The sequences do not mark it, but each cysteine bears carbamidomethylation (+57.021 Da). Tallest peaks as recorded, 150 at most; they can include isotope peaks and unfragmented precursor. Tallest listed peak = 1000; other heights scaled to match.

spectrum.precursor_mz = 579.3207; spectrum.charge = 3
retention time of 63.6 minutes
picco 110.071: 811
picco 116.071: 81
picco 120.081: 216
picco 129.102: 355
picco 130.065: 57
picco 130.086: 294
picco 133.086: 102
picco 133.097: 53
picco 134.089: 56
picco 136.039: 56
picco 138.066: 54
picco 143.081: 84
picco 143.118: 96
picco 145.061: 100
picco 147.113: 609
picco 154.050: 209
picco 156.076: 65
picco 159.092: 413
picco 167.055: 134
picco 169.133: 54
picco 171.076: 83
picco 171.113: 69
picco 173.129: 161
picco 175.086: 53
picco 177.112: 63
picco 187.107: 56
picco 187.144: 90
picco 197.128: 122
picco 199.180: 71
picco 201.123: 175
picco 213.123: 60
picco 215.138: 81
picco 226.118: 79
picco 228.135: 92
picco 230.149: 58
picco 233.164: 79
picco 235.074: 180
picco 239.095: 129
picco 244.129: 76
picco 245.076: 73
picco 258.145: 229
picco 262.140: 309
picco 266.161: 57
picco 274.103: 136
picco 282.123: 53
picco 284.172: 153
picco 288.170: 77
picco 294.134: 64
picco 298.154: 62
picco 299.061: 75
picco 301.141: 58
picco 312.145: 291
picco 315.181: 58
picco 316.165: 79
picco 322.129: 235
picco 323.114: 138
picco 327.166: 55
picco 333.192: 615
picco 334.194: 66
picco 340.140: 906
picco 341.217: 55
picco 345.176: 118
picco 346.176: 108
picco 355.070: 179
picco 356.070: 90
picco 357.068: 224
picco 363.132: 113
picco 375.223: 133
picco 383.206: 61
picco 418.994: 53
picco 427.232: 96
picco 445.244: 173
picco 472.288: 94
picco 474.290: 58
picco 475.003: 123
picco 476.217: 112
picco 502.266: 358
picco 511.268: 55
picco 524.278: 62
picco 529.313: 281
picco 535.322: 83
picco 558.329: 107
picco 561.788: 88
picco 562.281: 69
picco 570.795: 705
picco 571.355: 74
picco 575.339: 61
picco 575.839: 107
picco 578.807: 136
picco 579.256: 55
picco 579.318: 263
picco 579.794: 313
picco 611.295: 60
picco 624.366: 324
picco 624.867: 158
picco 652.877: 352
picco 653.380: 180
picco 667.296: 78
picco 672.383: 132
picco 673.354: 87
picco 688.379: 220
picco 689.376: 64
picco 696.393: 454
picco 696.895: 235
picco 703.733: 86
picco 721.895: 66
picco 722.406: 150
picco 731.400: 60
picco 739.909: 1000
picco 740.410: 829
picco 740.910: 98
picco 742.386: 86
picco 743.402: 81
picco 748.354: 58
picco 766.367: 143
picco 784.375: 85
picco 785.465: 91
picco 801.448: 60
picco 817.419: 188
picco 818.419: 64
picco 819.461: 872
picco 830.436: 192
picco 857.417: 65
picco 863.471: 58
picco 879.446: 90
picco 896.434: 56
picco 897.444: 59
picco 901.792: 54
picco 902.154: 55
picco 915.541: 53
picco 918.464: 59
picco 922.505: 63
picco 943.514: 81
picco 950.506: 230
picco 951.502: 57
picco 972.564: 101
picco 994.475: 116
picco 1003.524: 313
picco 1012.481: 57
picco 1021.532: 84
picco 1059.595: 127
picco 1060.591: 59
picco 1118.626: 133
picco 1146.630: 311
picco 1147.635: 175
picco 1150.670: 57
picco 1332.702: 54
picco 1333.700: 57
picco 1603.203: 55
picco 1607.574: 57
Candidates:
1) SGISSGPPARPTVPVWK	0.99
Precursor mass error: -0.8 ppm | Cleavages seen: 9 of 16 | From protein: 3-hydroxy-3-methylglutaryl coenzyme A reductase (A0A0F7STK7) | Observed mass: 1734.940 Da | Residues the ladder does not order: S1-G2, P8-V13, P14-V15
Peak annotations: 147.113 y1 +K, 333.192 y2 +W, 529.313 y4 +PV, 1150.670 y10, 575.839 y10++, 624.366 y11++ +P, 652.877 y12++ +G, 696.393 y13++ +S, 739.909 y14++ +S, 145.061 b2 +SG, 258.145 b3 +I, 345.176 b4 +S, 129.102 y1-H2O, 130.086 y1-NH3, 315.181 y2-H2O, 316.165 y2-NH3, 731.400 y14-NH3++, 327.166 b4-H2O, 230.149 a3, 579.318 precursor+++, 383.206 internal PVW, 159.092 imm. W, 334.194 y2 M+1, 624.867 y11++ M+1, 653.380 y12++ M+1, 696.895 y13++ M+1, 740.410 y14++ M+1, 740.910 y14++ M+2

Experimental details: This sample is of Phaffia rhodozyma origin. Experimental condition: strain: CBS 6938; material: cells; time: 12 h culture; extract: K-ε-GG ubiquitin remnant peptide enrichment. Digest: trypsin. Fragmentation was carried out by HCD, with Q Exactive HF-X as the instrument.